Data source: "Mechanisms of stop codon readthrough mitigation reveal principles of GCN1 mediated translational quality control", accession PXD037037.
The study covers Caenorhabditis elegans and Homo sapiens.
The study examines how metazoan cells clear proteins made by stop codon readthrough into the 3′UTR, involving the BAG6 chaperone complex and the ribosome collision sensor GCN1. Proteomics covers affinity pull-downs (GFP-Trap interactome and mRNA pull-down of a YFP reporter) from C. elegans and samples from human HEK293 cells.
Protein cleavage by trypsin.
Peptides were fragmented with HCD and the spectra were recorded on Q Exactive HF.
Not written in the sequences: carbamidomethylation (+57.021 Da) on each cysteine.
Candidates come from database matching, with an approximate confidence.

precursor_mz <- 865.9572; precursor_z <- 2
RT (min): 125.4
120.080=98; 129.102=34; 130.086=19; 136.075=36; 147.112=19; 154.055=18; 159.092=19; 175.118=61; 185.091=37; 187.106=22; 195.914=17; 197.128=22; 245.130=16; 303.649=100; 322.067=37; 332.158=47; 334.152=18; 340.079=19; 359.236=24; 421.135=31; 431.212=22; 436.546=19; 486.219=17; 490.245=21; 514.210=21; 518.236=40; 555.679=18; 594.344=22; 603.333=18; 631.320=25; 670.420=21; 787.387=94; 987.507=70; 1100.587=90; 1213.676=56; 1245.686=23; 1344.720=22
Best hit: SPFWILSIPSEDIAR [high, 99%]
Mods: none
Monoisotopic mass: 1729.9039 Da
Intensity explained: 54%
Cleavages seen: 8 of 14
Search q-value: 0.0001
Taxon: Homo sapiens
Precursor neutral mass: 1729.900 Da
Stretches of unproven order: S1-P2, S7-I8, P9-D12, I13-A14
Explained peaks:
120.080=98 [Imm-F]; 129.102=34 [none]; 130.086=19 [none]; 136.075=36 [none]; 147.112=19 [none]; 154.055=18 [none]; 159.092=19 [Imm-W]; 175.118=61 [y1]; 185.091=37 [b2]; 187.106=22 [none]; 195.914=17 [none]; 197.128=22 [none]; 245.130=16 [none]; 303.649=100 [none]; 322.067=37 [none]; 332.158=47 [b3]; 334.152=18 [internal-FW]; 340.079=19 [none]; 359.236=24 [y3]; 421.135=31 [none]; 431.212=22 [none]; 436.546=19 [none]; 486.219=17 [none]; 490.245=21 [a4]; 514.210=21 [none]; 518.236=40 [b4]; 555.679=18 [none]; 594.344=22 [none]; 603.333=18 [none]; 631.320=25 [b5]; 670.420=21 [none]; 787.387=94 [y7]; 987.507=70 [y9]; 1100.587=90 [y10]; 1213.676=56 [y11]; 1245.686=23 [none]; 1344.720=22 [none]